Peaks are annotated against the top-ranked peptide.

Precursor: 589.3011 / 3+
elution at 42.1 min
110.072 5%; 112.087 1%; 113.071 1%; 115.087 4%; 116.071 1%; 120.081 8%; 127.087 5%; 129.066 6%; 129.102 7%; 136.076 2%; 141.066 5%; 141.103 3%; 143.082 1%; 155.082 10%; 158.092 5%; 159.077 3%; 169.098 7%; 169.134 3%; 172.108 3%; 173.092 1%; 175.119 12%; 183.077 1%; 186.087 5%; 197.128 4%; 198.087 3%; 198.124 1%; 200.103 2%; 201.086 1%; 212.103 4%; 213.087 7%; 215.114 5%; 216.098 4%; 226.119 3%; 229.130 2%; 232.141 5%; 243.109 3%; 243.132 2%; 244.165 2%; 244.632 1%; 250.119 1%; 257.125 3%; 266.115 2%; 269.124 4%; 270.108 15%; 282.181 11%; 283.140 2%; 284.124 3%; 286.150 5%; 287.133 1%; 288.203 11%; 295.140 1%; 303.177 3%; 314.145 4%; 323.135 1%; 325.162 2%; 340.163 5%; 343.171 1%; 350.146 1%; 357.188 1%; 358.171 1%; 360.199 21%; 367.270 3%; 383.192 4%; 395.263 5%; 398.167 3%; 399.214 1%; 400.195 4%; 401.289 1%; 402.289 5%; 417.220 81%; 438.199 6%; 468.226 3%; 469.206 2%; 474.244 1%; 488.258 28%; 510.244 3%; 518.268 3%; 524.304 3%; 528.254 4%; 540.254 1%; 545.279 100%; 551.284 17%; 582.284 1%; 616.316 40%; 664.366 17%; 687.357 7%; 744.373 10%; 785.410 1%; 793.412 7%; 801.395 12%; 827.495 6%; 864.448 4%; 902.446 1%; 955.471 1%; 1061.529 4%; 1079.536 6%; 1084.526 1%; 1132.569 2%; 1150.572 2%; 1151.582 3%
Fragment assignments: 175.119 = y1, 232.141 = y2, 303.177 = y3, 360.199 = y4, 417.220 = y5, 488.258 = y6, 244.632 = y6++, 545.279 = y7, 616.316 = y8, 687.357 = y9, 744.373 = y10, 801.395 = y11, 902.446 = y12, 155.082 = b2, 270.108 = b3, 438.199 = b5, 551.284 = b6, 664.366 = b7, 793.412 = b8, 864.448 = b9, 1079.536 = b12, 1150.572 = b13, 158.092 = y1-NH3, 215.114 = y2-NH3, 286.150 = y3-NH3, 343.171 = y4-NH3, 400.195 = y5-NH3, 528.254 = y7-NH3, 955.471 = y13-H2O, 1061.529 = b12-H2O, 1132.569 = b13-H2O, 127.087 = a2, 115.087 = internal AA-CO, 129.066 = internal GA, 141.066 = internal TG-H2O, 141.103 = internal PA-CO, 143.082 = internal AA, 159.077 = internal TG, 169.098 = internal PA, 173.092 = internal AT, 183.077 = internal EA-H2O, 186.087 = internal GGA, 198.087 = internal TGG-H2O, 200.103 = internal GAA, 201.086 = internal EA, 213.087 = internal PD, 216.098 = internal TGG, 243.109 = internal GAGG, 243.132 = internal LE, 257.125 = internal GGAA, 282.181 = internal PAL, 284.124 = internal DPA, 287.133 = internal ATGG, 395.263 = internal PALL, 524.304 = internal PALLE, 112.087 = Imm-R-NH3
Proposed peptides:
1. GPDPALLEATGGAAGAGGAGR (confidence 0.99)
Modifications: none
Calculated mass: 1764.8755 Da
Precursor error: +3.4 ppm
Explained intensity: 81%
Bond coverage: 18 of 20
Protein match: BTB/POZ domain-containing adapter for CUL3-mediated RhoA degradation protein 1 (KCTD13, Q8WZ19)
Position in protein: 274-294
Protein's organism: Homo sapiens
Measured neutral mass: 1764.881 Da

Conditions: Material from Homo sapiens was analysed. Digestion of the proteins employed trypsin. Fragmentation mode: HCD.